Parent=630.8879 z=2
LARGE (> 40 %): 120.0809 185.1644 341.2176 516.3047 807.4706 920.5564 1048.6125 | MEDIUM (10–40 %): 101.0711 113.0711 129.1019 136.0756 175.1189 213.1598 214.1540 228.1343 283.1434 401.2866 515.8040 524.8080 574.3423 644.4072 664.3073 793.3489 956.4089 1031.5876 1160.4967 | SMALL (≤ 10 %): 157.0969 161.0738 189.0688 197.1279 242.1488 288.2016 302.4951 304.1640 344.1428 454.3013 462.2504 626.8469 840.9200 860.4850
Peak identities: 101.0711 = imm(Q); 136.0756 = imm(Y); 175.1189 = y1; 185.1644 = a2; 213.1598 = b2; 214.1540 = internal QI-CO; 228.1343 = internal VQ; 242.1488 = internal QI; 288.2016 = y2; 341.2176 = b3; 401.2866 = y3; 454.3013 = b4; 515.8040 = y8-H2O++; 524.8080 = y8++; 574.3423 = y9++; 644.4072 = y5; 807.4706 = y6; 860.4850 = b7; 920.5564 = y7; 1031.5876 = y8-NH3; 1048.6125 = y8
Proposed sequence: IVQIYKDLLR
Probability correct: 99%
Molecular formula: C59H101N15O15
Precursor mass error: +0.9 ppm
Matched intensity: 67%
Backbone bonds with an ion: 8 of 9
From protein: Afamin (AFM, P43652)
Protein's organism: Homo sapiens
Measured neutral mass: 1259.761 Da

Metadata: This one is from Homo sapiens. Sample conditions: material: depleted plasma; time: baseline; treatment: none (pre-treatment); clinical group: axial spondyloarthritis, responder. Digestion: trypsin. The experiment used Q Exactive HF as its mass spectrometer.